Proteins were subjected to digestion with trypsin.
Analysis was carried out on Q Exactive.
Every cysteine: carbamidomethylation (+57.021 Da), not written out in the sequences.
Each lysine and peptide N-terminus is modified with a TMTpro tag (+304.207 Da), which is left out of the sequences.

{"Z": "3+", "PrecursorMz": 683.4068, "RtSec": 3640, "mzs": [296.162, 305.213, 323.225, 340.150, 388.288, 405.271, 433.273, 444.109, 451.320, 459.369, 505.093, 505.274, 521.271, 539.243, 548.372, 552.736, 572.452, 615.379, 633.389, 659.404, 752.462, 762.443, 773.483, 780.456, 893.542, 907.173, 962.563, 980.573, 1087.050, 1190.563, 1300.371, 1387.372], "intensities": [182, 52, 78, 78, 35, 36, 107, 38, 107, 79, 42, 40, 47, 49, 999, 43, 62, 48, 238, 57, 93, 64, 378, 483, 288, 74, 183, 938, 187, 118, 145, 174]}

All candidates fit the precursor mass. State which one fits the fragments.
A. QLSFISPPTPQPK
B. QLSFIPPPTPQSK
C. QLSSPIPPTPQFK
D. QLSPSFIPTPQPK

A

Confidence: firm, 99%
Peak annotations:
internal PPT	296.16
whole tag	305.21
b1	433.27
y1	451.32
internal PPTPQ	521.27
y2	548.37
b3-H2O	615.38
b3	633.39
y3-NH3	659.40
a4	752.46
b4-H2O	762.44
y4	773.48
b4	780.46
b5	893.54
b6-H2O	962.56
b6	980.57